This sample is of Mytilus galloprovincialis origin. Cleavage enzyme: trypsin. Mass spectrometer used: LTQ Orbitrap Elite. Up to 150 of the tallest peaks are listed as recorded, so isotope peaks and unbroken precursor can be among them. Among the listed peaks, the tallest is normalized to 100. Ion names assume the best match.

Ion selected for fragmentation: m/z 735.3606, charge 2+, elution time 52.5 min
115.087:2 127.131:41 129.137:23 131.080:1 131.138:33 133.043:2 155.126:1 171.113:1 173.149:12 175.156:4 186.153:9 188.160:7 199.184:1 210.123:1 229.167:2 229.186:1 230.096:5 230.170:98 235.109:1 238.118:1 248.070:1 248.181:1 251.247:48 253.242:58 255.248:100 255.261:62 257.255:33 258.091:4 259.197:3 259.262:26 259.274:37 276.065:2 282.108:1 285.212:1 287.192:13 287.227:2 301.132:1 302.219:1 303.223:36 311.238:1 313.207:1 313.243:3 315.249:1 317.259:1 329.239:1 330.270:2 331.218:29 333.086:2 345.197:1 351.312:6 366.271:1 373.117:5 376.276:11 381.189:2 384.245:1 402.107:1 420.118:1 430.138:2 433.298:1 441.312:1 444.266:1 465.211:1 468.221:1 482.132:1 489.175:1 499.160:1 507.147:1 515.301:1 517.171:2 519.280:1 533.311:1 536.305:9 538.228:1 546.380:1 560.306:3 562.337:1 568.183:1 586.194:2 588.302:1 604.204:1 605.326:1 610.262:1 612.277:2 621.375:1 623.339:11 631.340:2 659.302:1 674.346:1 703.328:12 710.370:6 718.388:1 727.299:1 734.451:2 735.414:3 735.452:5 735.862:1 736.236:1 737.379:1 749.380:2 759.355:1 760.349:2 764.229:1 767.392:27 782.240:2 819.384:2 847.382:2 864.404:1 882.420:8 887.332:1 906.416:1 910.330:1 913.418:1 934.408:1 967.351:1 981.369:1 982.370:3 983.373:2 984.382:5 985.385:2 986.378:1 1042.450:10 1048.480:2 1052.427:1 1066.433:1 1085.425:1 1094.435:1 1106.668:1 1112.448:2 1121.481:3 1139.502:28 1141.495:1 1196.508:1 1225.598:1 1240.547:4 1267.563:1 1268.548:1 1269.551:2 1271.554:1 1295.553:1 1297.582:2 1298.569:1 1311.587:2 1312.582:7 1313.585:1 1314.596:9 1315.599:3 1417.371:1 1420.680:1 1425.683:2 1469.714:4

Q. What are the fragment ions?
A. y1 +K[+229.1629] 376.276, y2 +C[+57.0215] 536.305, y3 +S 623.339, y4 +S 710.370, y5 +G 767.392, y6 +D 882.420, y7 +C[+57.0215] 1042.450, y8 +P 1139.502, b1 +[+229.1629]-T 331.218, b3 +PC[+57.0215] 588.302, b4 +D 703.328, b5 +G 760.349, b6 +S 847.382, b7 +S 934.408, b8 +C[+57.0215] 1094.435, y2-NH3 519.280, y3-H2O 605.326, y5-H2O 749.380, y6-H2O 864.404, y8-H2O 1121.481, a1 303.223, a3 560.306, a6 819.384, a7 906.416, precursor 1469.714, int C[+57.0215]DG 333.086, int PC[+57.0215]D 373.117, int C[+57.0215]DGS 420.118, int PC[+57.0215]DG 430.138, int PC[+57.0215]DGS 517.171, int PC[+57.0215]DGSS 604.204, C(cam) immonium 133.043, tag ion 230.170, reporter ion 127.131, reporter ion 129.137, reporter ion 131.138

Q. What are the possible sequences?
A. [+229.1629]-TPC[+57.0215]DGSSC[+57.0215]K[+229.1629], probability 0.99

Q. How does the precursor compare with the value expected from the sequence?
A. The theoretical m/z is 735.3601, which gives an error of +0.7 ppm.

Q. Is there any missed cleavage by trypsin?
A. No, none.